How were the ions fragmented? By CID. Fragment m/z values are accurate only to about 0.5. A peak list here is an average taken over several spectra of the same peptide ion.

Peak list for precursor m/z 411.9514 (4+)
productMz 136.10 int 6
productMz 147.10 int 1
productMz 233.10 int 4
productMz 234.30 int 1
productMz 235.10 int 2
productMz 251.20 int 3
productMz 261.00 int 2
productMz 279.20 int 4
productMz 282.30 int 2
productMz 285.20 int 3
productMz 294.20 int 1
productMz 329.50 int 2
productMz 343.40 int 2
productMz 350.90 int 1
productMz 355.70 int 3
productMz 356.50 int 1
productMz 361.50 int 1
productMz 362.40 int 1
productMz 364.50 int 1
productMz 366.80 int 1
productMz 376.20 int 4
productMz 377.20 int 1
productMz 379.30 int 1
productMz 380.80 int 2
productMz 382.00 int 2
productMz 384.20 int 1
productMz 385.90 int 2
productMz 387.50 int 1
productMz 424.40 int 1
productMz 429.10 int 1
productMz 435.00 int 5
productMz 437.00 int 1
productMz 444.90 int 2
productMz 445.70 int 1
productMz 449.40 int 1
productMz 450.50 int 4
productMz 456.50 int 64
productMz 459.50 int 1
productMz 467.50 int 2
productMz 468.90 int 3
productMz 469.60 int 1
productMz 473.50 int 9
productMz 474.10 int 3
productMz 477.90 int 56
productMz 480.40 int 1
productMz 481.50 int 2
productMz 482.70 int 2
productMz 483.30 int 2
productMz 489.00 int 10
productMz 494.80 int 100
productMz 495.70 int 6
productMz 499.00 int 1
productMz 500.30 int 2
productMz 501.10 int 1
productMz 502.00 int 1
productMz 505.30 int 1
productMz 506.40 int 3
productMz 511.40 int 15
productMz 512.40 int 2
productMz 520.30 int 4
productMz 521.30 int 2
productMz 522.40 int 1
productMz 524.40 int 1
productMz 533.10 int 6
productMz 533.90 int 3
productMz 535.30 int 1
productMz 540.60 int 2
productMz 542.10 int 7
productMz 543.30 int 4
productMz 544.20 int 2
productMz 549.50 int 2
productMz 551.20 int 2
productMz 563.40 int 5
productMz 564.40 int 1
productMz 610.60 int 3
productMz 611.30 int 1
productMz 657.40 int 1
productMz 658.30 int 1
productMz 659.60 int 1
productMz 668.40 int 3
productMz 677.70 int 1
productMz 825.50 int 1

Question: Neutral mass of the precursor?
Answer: The neutral mass is 1643.776 Da, from (m/z − 1.00728) × 4.

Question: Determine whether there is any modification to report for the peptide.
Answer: Yep: oxidation on M12.

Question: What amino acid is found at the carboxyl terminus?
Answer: It is lysine (K).

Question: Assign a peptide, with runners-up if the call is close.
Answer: YDFHQEPAHILM(+15.99)K [0.99]

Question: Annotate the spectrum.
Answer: 251.20 a2 | 279.20 b2 | 456.50 y11+++ | 477.90 y8++ | 489.00 y12-H2O+++ or y12-NH3+++ | 494.80 b8++ or y12+++ | 520.30 y4 | 521.30 y4 M+1 | 542.10 y9++ | 610.60 y10++

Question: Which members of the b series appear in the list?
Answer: b2.

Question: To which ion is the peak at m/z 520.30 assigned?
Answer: Peak m/z 520.30 -> y4: the last 4 residues (ILMK), charge 1+.

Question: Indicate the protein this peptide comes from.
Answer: Phosphoribosylformylglycinamidine synthase (purL, P15254), residues 280 to 292.

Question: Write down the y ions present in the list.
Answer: y4, y8, y9, y10 and y11.